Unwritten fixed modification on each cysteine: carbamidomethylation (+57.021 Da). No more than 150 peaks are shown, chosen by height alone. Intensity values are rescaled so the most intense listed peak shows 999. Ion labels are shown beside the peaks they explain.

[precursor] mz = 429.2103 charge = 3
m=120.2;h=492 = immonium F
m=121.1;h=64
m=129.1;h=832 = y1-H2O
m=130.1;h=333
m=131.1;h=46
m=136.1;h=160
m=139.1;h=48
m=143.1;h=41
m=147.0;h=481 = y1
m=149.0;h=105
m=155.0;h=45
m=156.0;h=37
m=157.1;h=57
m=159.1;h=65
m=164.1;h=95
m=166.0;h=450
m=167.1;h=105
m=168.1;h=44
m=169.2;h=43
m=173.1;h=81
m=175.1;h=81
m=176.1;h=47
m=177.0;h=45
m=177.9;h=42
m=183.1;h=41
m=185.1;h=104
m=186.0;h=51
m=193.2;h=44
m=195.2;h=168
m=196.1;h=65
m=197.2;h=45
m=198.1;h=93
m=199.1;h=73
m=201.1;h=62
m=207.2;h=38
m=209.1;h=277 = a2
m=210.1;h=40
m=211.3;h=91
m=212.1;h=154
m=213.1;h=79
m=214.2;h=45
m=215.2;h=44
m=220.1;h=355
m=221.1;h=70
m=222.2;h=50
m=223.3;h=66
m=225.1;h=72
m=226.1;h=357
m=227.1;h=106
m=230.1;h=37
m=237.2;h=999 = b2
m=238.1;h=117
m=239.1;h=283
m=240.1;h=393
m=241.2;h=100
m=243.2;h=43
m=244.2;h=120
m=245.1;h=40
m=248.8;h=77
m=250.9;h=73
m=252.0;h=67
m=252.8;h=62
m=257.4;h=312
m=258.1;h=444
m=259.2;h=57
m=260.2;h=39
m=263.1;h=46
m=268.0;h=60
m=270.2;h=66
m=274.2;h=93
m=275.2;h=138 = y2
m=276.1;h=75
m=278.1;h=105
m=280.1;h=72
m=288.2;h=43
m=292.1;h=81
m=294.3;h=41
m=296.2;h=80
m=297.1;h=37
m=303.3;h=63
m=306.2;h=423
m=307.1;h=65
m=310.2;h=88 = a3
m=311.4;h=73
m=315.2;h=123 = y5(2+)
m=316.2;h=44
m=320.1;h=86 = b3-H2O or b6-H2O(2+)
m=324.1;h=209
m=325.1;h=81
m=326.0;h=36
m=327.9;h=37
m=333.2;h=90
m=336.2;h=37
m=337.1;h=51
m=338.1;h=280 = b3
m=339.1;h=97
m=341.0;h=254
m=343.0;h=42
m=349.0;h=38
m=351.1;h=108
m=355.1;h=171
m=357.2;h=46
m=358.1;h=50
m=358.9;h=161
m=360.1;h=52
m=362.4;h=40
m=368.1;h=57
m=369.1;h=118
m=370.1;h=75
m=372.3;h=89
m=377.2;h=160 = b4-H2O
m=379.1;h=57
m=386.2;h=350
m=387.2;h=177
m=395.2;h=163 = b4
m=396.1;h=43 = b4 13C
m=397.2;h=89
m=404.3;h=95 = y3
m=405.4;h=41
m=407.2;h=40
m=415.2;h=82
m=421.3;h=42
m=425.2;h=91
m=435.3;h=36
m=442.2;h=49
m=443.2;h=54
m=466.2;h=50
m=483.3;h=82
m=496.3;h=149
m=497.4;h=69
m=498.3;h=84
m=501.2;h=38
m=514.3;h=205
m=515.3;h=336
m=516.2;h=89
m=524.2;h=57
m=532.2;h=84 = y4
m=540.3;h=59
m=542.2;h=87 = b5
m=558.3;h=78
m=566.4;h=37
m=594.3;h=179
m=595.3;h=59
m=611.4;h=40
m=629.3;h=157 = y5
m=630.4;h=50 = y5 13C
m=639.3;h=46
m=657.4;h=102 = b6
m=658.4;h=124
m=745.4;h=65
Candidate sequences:
#1 VHTGFDPQEQK, 0.99
Modified residues: none; Calculated mass: 1284.6099 Da; Mass error: -0.6 ppm; Explained intensity: 27%; Backbone bonds with an ion: 9 of 10; From protein: Serine/threonine-protein kinase PAK 5 (Pak5, D4A280); Residues whose order the peaks leave open: V1-H2

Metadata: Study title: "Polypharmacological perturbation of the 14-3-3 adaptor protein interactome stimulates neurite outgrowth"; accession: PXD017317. The origin of the sample is Rattus norvegicus. Sample details: material: cortical neuron lysate; time: 7 days in vitro; extract: GST-14-3-3 epsilon pull-down. Proteins were proteolysed with trypsin. Mass spectrometer: Orbitrap Fusion. Fragment masses are of low resolution, good to about 0.5 m/z.